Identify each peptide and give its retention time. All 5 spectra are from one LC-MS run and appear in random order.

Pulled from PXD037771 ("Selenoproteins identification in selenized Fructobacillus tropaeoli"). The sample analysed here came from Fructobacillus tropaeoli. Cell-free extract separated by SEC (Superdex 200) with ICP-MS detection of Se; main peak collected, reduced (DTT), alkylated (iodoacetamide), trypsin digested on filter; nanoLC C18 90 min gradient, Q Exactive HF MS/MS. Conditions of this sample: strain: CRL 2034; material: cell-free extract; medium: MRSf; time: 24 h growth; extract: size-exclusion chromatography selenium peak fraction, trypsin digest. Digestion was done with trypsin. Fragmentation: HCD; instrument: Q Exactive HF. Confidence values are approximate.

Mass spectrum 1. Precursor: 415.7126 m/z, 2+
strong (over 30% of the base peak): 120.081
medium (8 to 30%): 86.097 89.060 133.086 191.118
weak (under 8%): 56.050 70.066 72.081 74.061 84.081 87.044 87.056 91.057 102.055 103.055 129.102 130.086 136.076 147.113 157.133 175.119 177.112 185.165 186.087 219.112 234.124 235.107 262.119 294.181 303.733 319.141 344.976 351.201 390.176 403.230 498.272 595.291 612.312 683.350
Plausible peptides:
  FANFGFK, secure, 99%
Peak identities:
84.08 immonium K-17
87.06 immonium N
120.08 immonium F
129.10 y1-18
130.09 y1-17
147.11 y1
186.09 AN internal
191.12 a2
219.11 b2
234.12 NF-28 internal
262.12 NF internal
294.18 y2
319.14 NFG internal
351.20 y3
390.18 ANFG internal
498.27 y4
595.29 y5-17
612.31 y5
683.35 y6
Retention time: 53.4 min

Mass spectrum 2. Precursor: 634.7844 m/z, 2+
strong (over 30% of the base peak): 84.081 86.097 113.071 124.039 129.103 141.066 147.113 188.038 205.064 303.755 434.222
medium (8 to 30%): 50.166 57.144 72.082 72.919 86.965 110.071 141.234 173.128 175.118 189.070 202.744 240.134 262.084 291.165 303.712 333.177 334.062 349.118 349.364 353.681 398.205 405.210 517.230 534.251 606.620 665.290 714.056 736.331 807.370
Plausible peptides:
  GM(ox)GSIAAMENGSK, secure, 99%
Peak identities:
84.08 immonium K-17
86.10 immonium L/I
129.10 y1-18
141.07 b2-64
147.11 y1
205.06 b2
262.08 b3
291.17 y3
349.12 b4
398.21 b5-64
405.21 y4
517.23 y5-17
534.25 y5
665.29 y6
736.33 y7
807.37 y8
Retention time: 36.3 min

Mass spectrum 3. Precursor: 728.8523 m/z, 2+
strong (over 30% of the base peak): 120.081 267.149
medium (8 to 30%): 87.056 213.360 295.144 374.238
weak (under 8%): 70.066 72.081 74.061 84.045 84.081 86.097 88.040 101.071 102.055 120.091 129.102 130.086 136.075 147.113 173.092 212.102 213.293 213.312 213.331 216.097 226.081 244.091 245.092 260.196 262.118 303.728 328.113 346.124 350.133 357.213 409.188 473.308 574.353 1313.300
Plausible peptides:
  FFNETDETVNLK, secure, 99%
Peak identities:
72.08 immonium V
74.06 immonium T
84.05 immonium E-18
84.08 immonium K-17
86.10 immonium L/I
87.06 immonium N
88.04 immonium D
102.06 immonium E
120.08 immonium F
129.10 y1-18
130.09 y1-17
147.11 y1
216.10 NE-28 internal
226.08 NE-18 internal
244.09 NE internal
260.20 y2
262.12 FN internal
267.15 a2
295.14 b2
328.11 ETD-18 internal
346.12 ETD internal
357.21 y3-17
374.24 y3
409.19 b3
473.31 y4
574.35 y5
Retention time: 52.1 min

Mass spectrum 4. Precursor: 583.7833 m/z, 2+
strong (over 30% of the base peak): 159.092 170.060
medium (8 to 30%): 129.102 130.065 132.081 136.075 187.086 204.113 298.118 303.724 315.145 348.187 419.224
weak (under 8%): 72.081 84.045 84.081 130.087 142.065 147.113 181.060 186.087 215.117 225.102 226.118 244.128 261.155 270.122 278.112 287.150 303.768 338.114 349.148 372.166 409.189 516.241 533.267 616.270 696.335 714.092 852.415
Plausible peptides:
  WQGVYNASNK, secure, 99%
Peak identities:
72.08 immonium V
84.05 immonium Q-17
84.08 immonium K-17
129.10 y1-18
130.09 y1-17
136.08 immonium Y
147.11 y1
159.09 immonium W
186.09 QG internal
244.13 y2-17
261.16 y2
278.11 YN internal
287.15 a2
298.12 b2-17
315.15 b2
348.19 y3
349.15 YNA internal
372.17 b3
419.22 y4
516.24 y5-17
533.27 y5
696.34 y6
852.42 y8
Retention time: 39.5 min

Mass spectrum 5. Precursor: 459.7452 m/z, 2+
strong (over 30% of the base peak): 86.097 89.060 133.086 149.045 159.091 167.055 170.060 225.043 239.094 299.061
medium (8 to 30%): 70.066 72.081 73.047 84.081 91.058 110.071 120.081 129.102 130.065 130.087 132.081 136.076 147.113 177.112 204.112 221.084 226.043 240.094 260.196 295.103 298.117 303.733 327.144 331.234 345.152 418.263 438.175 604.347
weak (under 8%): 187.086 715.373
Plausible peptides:
  WQWSALK, secure, 99%
Peak identities:
84.08 immonium K-17
86.10 immonium L/I
129.10 y1-18
130.09 y1-17
147.11 y1
159.09 immonium W
260.20 y2
298.12 b2-17
327.14 WSA-18 internal
331.23 y3
345.15 WSA internal
418.26 y4
604.35 y5
715.37 y6-17
Retention time: 56.7 min